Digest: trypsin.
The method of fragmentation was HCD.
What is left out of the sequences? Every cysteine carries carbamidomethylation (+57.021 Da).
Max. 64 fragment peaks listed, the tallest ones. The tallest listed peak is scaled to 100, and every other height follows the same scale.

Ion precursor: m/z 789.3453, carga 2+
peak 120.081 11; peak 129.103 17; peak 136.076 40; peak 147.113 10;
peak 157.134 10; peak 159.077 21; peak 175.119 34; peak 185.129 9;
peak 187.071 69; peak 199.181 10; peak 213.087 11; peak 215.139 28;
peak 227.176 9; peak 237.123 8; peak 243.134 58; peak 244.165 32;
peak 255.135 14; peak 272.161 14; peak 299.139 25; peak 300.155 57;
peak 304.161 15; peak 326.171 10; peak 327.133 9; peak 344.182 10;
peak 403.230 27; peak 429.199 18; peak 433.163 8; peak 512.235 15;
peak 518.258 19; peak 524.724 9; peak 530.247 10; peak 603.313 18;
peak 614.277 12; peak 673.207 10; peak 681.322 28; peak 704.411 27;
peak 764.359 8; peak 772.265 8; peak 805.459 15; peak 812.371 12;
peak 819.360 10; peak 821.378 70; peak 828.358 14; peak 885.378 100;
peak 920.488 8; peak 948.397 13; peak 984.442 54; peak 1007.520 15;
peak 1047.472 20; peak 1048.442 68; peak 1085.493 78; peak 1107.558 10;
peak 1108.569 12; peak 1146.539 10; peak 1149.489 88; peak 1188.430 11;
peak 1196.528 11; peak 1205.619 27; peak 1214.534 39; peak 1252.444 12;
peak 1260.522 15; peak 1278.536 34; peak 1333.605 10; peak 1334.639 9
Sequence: DALETYGM[+15.9949]YDVER (high, 99%)
Calculated monoisotopic mass: 1576.6715 Da | Matched intensity: 71% | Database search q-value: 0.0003 | Order taken from the database: D1-A2
Fragment annotation: 175.119 y1; 304.161 y2; 403.230 y3; 518.258 y4; 681.322 y5; 828.358 y6; 885.378 y7; 1048.442 y8; 524.724 y8^2; 1149.489 y9; 1278.536 y10; 187.071 b2; 300.155 b3; 429.199 b4; 530.247 b5; 764.359 y6-CH4SO; 821.378 y7-CH4SO; 984.442 y8-CH4SO; 1085.493 y9-CH4SO; 1214.534 y10-CH4SO; 1260.522 y10-H2O; 512.235 b5-H2O; 159.077 a2; 272.161 a3; 157.134 AL-CO internal; 185.129 AL internal; 215.139 LE-CO internal; 243.134 LE internal; 326.171 LET-H2O internal; 344.182 LET internal; 136.076 imm. Y